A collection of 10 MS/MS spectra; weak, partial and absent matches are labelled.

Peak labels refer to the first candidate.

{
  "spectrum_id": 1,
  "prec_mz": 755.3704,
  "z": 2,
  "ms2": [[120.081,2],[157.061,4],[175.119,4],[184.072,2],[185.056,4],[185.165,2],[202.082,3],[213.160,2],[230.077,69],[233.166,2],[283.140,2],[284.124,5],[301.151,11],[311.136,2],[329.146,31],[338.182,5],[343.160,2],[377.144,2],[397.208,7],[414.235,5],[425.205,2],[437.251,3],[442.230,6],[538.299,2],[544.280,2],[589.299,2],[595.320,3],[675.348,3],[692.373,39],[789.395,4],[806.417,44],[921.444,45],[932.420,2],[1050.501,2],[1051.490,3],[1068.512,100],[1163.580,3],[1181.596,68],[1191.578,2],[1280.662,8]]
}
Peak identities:
m/z 175.119: y1
m/z 338.182: y2
m/z 437.251: y3
m/z 538.299: y4
m/z 595.320: y5
m/z 692.373: y6
m/z 806.417: y7
m/z 921.444: y8
m/z 1068.512: y9
m/z 1181.596: y10
m/z 1280.662: y11
m/z 230.077: b2
m/z 329.146: b3
m/z 442.230: b4
m/z 589.299: b5
m/z 675.348: y6-NH3
m/z 789.395: y7-NH3
m/z 1050.501: y9-H2O
m/z 1051.490: y9-NH3
m/z 1163.580: y10-H2O
m/z 311.136: b3-H2O
m/z 425.205: b4-NH3
m/z 202.082: a2
m/z 301.151: a3
m/z 414.235: a4
m/z 185.165: internal VL-CO
m/z 213.160: internal VL
m/z 377.144: internal FDN
m/z 120.081: immonium F
Match: NN(+0.98)VLFDNPGTVYR
How sure: 70%
Other candidates: N(+0.98)NVLFDNPGTVYR (prob. 30%)

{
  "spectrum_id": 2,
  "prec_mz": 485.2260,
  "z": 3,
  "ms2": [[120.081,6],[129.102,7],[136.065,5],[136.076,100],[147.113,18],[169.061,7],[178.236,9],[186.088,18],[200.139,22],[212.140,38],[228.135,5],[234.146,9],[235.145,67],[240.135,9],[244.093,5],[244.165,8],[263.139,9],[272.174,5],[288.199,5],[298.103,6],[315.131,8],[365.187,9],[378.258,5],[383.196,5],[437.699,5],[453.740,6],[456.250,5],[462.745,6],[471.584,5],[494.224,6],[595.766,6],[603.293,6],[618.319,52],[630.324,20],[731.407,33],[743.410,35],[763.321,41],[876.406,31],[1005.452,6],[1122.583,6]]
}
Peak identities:
m/z 147.113: y1
m/z 234.146: y2
m/z 365.187: y3
m/z 603.293: y5
m/z 763.321: y6
m/z 876.406: y7
m/z 1005.452: y8
m/z 595.766: y10^2
m/z 263.139: b2
m/z 129.102: y1-H2O
m/z 494.224: y8-H2O^2
m/z 235.145: a2
m/z 186.088: internal AN
m/z 244.093: internal NE
m/z 315.131: internal ANE
m/z 136.076: immonium Y
Match: YVANELC(+57.02)THMSK isolated at M+1
How sure: 99%
PTMs: carbamidomethylation on C7
Cleavages seen: 8 of 11

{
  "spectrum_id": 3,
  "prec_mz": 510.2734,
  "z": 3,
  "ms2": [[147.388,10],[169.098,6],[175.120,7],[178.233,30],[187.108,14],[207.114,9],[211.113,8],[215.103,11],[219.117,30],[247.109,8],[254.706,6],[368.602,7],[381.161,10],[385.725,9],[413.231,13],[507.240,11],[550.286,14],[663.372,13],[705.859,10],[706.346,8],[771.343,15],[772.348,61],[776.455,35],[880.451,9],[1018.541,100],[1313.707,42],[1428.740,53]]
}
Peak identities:
m/z 175.120: y1
m/z 413.231: y3
m/z 207.114: y3^2
m/z 550.286: y4
m/z 663.372: y5
m/z 776.455: y6
m/z 1313.707: y11
m/z 1428.740: y12
m/z 215.103: b2
m/z 187.108: a2
Match: VDTGEHILIHHTR isolated at M+1
How sure: 99%
PTMs: none
Cleavages seen: 7 of 12

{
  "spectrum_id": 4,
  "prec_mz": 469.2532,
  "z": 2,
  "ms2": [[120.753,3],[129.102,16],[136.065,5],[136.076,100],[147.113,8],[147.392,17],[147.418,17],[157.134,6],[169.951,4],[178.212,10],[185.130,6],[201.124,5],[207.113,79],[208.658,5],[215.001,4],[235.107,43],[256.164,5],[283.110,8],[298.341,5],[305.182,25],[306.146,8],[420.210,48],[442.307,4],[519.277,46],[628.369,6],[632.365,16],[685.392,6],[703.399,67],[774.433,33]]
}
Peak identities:
m/z 147.113: y1
m/z 305.182: y3
m/z 420.210: y4
m/z 519.277: y5
m/z 632.365: y6
m/z 703.399: y7
m/z 774.433: y8
m/z 235.107: b2
m/z 306.146: b3
m/z 129.102: y1-H2O
m/z 685.392: y7-H2O
m/z 207.113: a2
m/z 157.134: internal AI-CO
m/z 185.130: internal AI
m/z 256.164: internal AAI
m/z 136.076: immonium Y
Match: YAAIVN(+0.98)GTK
How sure: 99%
PTMs: deamidation on N6
Cleavages seen: 7 of 8

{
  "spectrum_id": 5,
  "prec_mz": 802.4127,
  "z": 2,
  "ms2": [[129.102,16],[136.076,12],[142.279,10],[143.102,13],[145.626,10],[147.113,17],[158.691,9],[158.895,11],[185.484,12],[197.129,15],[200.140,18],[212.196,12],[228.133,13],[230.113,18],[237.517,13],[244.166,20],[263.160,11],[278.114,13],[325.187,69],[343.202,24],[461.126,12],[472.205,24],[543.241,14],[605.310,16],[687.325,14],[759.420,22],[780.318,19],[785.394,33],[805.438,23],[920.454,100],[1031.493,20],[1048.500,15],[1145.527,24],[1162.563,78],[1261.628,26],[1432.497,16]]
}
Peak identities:
m/z 147.113: y1
m/z 605.310: y5
m/z 805.438: y7
m/z 920.454: y8
m/z 1048.500: y9
m/z 1162.563: y10
m/z 1261.628: y11
m/z 343.202: b3
m/z 129.102: y1-H2O
m/z 1031.493: y9-NH3
m/z 1145.527: y10-NH3
m/z 197.129: b2-H2O
m/z 325.187: b3-H2O
m/z 200.140: internal QV-CO
m/z 228.133: internal QV
m/z 230.113: internal TQ
Match: LTQVNQN(+0.98)SLSEIEK
How sure: 98%
PTMs: deamidation on N7
Cleavages seen: 7 of 13

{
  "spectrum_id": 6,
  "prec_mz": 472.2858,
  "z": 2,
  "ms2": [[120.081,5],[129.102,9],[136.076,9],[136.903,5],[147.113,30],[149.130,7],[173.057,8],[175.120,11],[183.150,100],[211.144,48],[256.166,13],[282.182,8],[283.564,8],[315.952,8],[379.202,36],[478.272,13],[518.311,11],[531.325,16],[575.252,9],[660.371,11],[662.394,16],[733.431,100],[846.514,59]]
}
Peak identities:
m/z 147.113: y1
m/z 379.202: y3
m/z 478.272: y4
m/z 662.394: y6
m/z 733.431: y7
m/z 846.514: y8
m/z 211.144: b2
m/z 282.182: b3
m/z 129.102: y1-H2O
m/z 183.150: a2
m/z 256.166: internal LAA
Match: PLAALVTMK
How sure: 99%
PTMs: none
Cleavages seen: 6 of 8

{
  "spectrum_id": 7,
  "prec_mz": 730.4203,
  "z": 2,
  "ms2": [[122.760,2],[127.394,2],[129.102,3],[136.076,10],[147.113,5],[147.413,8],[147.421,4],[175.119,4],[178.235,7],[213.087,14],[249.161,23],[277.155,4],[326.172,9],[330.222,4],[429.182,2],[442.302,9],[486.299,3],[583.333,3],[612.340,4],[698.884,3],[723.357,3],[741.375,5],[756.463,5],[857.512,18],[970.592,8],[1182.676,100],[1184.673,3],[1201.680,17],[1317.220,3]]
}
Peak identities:
m/z 147.113: y1
m/z 442.302: y4
m/z 756.463: y7
m/z 857.512: y8
m/z 970.592: y9
m/z 1182.676: y11
m/z 277.155: b2
m/z 129.102: y1-H2O
m/z 583.333: y11-NH3^2
m/z 249.161: a2
m/z 213.087: internal PD
m/z 326.172: internal LPD
m/z 136.076: immonium Y
Match: YLPDITGKEPVVK isolated at M+1
How sure: 90%
PTMs: none
Cleavages seen: 6 of 12

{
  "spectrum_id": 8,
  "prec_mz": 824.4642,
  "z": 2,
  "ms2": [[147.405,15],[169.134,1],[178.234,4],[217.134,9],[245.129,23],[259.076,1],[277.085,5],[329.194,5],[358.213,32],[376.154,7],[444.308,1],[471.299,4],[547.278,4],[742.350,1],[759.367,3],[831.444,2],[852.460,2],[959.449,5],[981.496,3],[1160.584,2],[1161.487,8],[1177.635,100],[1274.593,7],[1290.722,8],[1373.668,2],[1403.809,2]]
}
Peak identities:
m/z 329.194: y3
m/z 852.460: y8
m/z 1177.635: y11
m/z 1290.722: y12
m/z 1403.809: y13
m/z 245.129: b2
m/z 358.213: b3
m/z 471.299: b4
m/z 217.134: a2
Match: PFLLPVESVHSIPGR
How sure: 90%
PTMs: none
Cleavages seen: 5 of 14

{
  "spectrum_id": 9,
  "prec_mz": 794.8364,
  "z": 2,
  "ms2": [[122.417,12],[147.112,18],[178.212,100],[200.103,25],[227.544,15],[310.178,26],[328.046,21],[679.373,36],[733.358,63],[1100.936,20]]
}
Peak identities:
m/z 147.112: y1
m/z 310.178: y2
m/z 733.358: y5
m/z 200.103: b2
Match: AQNC(+57.02)AYM(+15.99)PYYYK isolated at M+1
How sure: 90%
PTMs: carbamidomethylation on C4 and oxidation on M7
Cleavages seen: 4 of 11

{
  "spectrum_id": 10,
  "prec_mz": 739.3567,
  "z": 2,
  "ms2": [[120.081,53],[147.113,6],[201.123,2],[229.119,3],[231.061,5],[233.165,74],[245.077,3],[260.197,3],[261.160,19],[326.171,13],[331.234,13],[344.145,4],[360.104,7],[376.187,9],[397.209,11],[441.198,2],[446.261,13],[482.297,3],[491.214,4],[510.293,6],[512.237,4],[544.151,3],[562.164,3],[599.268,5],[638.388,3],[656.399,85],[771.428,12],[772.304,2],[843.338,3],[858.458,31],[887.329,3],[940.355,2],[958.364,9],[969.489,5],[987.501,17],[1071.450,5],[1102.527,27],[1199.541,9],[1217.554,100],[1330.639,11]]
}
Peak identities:
m/z 147.113: y1
m/z 260.197: y2
m/z 331.234: y3
m/z 446.261: y4
m/z 656.399: y6
m/z 771.428: y7
m/z 858.458: y8
m/z 987.501: y9
m/z 1102.527: y10
m/z 1217.554: y11
m/z 1330.639: y12
m/z 261.160: b2
m/z 376.187: b3
m/z 491.214: b4
m/z 638.388: y6-H2O
m/z 969.489: y9-H2O
m/z 1199.541: y11-H2O
m/z 233.165: a2
m/z 201.123: internal LD-CO
m/z 229.119: internal LD
m/z 231.061: internal DD
m/z 245.077: internal DE
m/z 326.171: internal DPL
m/z 344.145: internal LDD
m/z 360.104: internal DDE
m/z 397.209: internal PLDA
m/z 441.198: internal DPLD
m/z 510.293: internal PLDAL
m/z 120.081: immonium F
Match: FLDDESDPLDALK
How sure: 99%
PTMs: none
Cleavages seen: 11 of 12
Specificity: one end was not made by the enzyme

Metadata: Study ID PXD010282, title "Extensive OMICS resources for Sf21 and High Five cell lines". Species listed for the study: Spodoptera frugiperda and Trichoplusia ni. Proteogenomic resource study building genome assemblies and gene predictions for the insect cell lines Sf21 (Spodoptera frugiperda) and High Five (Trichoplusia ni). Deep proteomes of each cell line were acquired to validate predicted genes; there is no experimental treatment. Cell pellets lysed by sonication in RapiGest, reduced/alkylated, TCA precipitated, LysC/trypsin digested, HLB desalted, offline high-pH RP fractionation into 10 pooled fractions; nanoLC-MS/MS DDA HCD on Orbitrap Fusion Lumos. Enzymatic digestion was performed using trypsin. Fragment m/z values are singly charged equivalents where a charge could be assigned, and as recorded otherwise.